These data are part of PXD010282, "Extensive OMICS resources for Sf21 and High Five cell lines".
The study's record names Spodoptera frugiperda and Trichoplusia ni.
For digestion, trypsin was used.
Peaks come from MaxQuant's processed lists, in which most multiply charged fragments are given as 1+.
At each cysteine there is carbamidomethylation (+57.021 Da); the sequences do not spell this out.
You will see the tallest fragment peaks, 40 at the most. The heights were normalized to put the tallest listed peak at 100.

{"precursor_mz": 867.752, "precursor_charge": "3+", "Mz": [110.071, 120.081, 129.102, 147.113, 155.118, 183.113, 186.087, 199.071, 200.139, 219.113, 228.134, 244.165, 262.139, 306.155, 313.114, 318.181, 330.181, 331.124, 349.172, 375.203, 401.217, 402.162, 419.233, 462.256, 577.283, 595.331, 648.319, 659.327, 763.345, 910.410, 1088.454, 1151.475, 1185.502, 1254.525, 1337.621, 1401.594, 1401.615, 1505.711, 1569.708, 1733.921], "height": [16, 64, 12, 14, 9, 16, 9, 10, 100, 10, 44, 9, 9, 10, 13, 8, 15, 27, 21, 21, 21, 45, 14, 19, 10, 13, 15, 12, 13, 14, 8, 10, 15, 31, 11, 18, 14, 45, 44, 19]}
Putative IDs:
1) DTNAVAFVTIPAHLFDDDHIM(ox)SR, probability 0.90
PTMs: oxidation on M21 | Chemical formula: C114H173N31O37S | Calculated monoisotopic mass: 2600.2329 Da | Intensity explained: 41% | Bonds covered: 6 of 22 | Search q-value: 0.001
Peak annotations: y5 = 659.327, y9 = 1151.475, y11 = 1401.615, y13 = 1569.708, b3 = 331.124, b4 = 402.162, y5-CH4SO = 595.331, y11-CH4SO = 1337.621, y13-CH4SO = 1505.711, b2-H2O = 199.071, b3-H2O = 313.114, int. PAH = 306.155, int. VAF = 318.181, imm(H) = 110.071, imm(F) = 120.081